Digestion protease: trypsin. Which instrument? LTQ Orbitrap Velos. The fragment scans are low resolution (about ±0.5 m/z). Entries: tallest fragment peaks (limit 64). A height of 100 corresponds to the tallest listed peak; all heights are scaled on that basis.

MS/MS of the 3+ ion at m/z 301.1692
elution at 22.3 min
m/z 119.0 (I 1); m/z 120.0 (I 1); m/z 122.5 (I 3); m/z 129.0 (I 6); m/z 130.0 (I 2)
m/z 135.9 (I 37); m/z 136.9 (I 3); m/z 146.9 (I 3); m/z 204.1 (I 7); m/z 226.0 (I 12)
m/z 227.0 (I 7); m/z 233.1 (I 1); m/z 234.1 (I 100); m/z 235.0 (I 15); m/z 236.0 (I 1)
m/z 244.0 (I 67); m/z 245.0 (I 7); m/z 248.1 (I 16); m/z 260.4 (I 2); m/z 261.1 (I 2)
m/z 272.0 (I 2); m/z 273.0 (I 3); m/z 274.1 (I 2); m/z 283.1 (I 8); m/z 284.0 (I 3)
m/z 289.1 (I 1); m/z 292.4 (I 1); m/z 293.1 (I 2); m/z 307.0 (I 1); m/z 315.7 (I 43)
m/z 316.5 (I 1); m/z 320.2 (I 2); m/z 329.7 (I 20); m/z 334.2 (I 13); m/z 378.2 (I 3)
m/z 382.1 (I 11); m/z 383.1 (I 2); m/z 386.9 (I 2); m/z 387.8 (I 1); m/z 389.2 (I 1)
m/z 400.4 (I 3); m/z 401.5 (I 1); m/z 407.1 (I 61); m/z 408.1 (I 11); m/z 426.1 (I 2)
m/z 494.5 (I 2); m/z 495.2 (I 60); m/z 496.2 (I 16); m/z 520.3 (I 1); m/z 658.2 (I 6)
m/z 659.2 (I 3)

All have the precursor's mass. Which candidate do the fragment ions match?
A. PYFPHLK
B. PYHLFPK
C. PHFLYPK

The peptide is PHFLYPK (C).

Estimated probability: 98%
Fragment assignments: 146.9 [y1], 244.0 [y2], 122.5 [y2++], 407.1 [y3], 204.1 [y3++], 334.2 [y5++], 382.1 [b3], 495.2 [b4], 248.1 [b4++], 658.2 [b5], 329.7 [b5++], 378.2 [b6++], 129.0 [y1-H2O], 226.0 [y2-H2O], 135.9 [immonium Y], 383.1 [b3 M+1], 408.1 [y3 M+1], 496.2 [b4 M+1], 659.2 [b5 M+1]